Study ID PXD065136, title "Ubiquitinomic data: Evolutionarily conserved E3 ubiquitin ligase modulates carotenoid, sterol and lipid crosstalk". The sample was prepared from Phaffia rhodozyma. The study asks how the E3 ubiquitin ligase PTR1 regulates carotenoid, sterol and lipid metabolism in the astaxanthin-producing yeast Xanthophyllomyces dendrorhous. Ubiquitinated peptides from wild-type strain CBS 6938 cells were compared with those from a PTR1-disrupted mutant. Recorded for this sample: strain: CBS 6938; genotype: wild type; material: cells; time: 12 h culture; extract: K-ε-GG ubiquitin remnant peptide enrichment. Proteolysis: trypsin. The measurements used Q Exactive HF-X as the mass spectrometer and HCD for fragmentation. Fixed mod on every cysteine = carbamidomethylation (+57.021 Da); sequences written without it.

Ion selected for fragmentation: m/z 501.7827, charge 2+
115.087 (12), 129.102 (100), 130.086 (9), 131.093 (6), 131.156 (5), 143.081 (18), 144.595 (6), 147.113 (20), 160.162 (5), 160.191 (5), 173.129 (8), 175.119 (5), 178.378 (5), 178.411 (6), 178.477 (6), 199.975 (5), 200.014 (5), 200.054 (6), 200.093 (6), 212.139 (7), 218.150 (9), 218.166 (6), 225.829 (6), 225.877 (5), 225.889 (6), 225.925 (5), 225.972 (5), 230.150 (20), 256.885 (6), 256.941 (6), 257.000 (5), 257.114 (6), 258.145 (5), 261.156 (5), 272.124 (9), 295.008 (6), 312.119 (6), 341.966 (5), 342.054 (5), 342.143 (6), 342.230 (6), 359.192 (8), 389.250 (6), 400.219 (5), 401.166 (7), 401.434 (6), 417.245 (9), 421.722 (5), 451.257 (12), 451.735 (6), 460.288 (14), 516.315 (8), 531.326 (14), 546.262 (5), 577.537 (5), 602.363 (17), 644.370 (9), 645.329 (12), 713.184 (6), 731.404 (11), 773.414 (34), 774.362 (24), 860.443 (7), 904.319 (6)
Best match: TKEQVQAAK, 99%
Molecular formula: C42H75N13O15; Precursor error: +0.3 ppm; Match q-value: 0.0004; Protein's organism: Phaffia rhodozyma; Measured neutral mass: 1001.551 Da; Order taken from the database: Q6-A7
Annotated peaks:
| m/z | ion |
|---|---|
| 129.102 | y1-H2O |
| 130.086 | y1-NH3 |
| 147.113 | y1 |
| 212.139 | b2-H2O |
| 218.150 | y2 |
| 230.150 | b2 |
| 359.192 | b3 |
| 400.219 | y4-NH3 |
| 417.245 | y4 |
| 451.257 | y8^2+ |
| 516.315 | y5 |
| 644.370 | y6 |
| 773.414 | y7 |